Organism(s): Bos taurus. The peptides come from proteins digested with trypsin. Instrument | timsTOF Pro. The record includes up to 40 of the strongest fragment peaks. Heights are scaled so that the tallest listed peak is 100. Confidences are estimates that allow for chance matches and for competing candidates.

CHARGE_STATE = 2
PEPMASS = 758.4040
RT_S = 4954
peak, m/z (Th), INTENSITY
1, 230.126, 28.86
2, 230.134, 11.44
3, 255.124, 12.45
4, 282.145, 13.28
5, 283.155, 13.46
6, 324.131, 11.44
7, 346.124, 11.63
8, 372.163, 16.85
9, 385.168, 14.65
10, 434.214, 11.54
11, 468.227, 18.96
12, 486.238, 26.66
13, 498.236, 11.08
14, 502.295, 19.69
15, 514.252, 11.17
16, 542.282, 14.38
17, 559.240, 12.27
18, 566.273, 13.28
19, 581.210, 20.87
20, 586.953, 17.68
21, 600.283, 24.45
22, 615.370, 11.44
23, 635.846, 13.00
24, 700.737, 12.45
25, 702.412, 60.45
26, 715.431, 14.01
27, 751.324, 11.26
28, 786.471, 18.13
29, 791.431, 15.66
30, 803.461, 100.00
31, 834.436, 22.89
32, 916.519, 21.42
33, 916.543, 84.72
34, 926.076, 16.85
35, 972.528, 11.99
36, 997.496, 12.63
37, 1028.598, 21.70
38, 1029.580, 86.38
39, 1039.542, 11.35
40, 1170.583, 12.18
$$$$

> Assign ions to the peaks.
502.30  y4
615.37  y5 +I
702.41  y6 +S
803.46  y7 +T
916.54  y8 +L
486.24  b4
600.28  b5 +N
635.85  y11-NH3^2+
282.15  b3-H2O
468.23  b4-H2O
997.50  b9-NH3
372.16  int. AWN

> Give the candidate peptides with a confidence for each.
EVAWNLTSIDLVR (prob. 0.99)